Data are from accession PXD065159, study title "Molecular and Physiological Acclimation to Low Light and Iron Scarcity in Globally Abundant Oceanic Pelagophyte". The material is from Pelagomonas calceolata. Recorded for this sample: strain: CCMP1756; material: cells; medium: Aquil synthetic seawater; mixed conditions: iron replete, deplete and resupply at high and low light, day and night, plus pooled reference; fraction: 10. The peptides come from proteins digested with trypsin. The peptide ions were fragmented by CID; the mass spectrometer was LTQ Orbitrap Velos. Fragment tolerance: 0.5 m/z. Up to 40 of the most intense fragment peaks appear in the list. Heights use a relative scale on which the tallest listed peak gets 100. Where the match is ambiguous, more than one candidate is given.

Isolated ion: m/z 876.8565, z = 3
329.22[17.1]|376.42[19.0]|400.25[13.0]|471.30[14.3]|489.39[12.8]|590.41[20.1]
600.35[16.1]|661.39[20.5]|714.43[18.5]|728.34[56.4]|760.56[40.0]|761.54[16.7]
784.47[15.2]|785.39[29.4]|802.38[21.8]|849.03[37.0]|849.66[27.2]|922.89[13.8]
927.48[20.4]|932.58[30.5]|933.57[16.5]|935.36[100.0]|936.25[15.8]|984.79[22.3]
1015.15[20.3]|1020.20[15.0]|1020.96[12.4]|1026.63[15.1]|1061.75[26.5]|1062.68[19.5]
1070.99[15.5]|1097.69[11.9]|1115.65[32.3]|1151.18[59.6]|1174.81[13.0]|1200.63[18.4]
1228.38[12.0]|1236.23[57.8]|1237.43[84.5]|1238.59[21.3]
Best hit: [TMT6plex]-VAAENAAAVAK[TMT6plex]LEGDVATLK[TMT6plex]
Reliability: 99%
Mods: a TMT 6/10/11-plex tag on the N-terminus, a TMT 6/10/11-plex tag on K11 and a TMT 6/10/11-plex tag on K20
Monoisotopic mass: 2627.5467 Da
Precursor error: +0.4 ppm
Protein match: Uncharacterized protein (PCAL00307_LOCUS5593, A0A7S4E5C5)
Position in protein: 79-98
Measured neutral mass: 2627.548 Da
Order not shown by the fragments: G14-D15
Peak identities: [(329.22, "b1"), (376.42, "y1"), (400.25, "b2"), (471.30, "b3"), (489.39, "y2"), (590.41, "y3"), (600.35, "b4"), (661.39, "y4"), (714.43, "b5"), (728.34, "b11^2"), (760.56, "y5"), (761.54, "y5 13C"), (784.47, "b12^2"), (785.39, "b6"), (802.38, "y11^2"), (849.03, "b13^2"), (922.89, "y14^2"), (927.48, "b8"), (932.58, "y7"), (933.57, "y7 13C"), (935.36, "b15^2"), (984.79, "b16^2"), (1015.15, "y16^2"), (1020.20, "b17^2"), (1026.63, "b9"), (1061.75, "y8 or b18-H2O^2"), (1097.69, "b10"), (1174.81, "y9")]